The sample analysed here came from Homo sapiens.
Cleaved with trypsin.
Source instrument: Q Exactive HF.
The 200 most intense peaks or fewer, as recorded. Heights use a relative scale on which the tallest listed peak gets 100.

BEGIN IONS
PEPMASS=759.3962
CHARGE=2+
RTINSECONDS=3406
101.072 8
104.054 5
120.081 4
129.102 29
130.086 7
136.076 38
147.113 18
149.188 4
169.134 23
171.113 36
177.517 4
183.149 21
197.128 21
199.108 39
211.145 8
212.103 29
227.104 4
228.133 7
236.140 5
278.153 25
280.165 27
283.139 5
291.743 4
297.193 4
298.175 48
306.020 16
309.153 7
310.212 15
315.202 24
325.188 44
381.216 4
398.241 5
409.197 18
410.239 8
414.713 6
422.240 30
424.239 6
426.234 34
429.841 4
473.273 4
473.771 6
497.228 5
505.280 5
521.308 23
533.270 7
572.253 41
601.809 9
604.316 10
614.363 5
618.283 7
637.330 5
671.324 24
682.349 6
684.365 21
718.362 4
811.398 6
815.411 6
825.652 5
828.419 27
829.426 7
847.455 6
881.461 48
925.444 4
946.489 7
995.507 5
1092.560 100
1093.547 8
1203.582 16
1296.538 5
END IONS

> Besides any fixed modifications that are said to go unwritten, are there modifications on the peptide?
No reportable modification.

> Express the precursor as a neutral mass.
1516.778 Da [(m/z − 1.00728) × 2].

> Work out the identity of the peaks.
  147.113 y1 +K
  278.153 y2 +M
  409.197 y3 +M
  572.253 y4 +Y
  671.324 y5 +V
  881.461 y7 +PI
  995.507 y8 +N
  1092.560 y9 +P
  199.108 b2 +TP
  298.175 b3 +V
  426.234 b4 +Q
  637.330 b6 +PN
  129.102 y1-H2O
  130.086 y1-NH3
  1203.582 y10-NH3
  280.165 b3-H2O
  505.280 b5-H2O
  171.113 a2
  398.241 a4
  169.134 int(PV-CO)
  183.149 int(PI-CO)
  197.128 int(PV)
  211.145 int(PI)
  212.103 int(PN)
  228.133 int(VQ)
  309.153 int(PNP)
  310.212 int(PIV)
  325.188 int(PVQ)
  422.240 int(PVQP)
  473.273 int(PIVY)
  521.308 int(PNPIV)
  604.316 int(PIVYM)
  101.072 imm(Q)
  104.054 imm(M)
  136.076 imm(Y)

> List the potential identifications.
- TPVQPNPIVYMMK (confidence 99%)

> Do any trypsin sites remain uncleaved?
None present.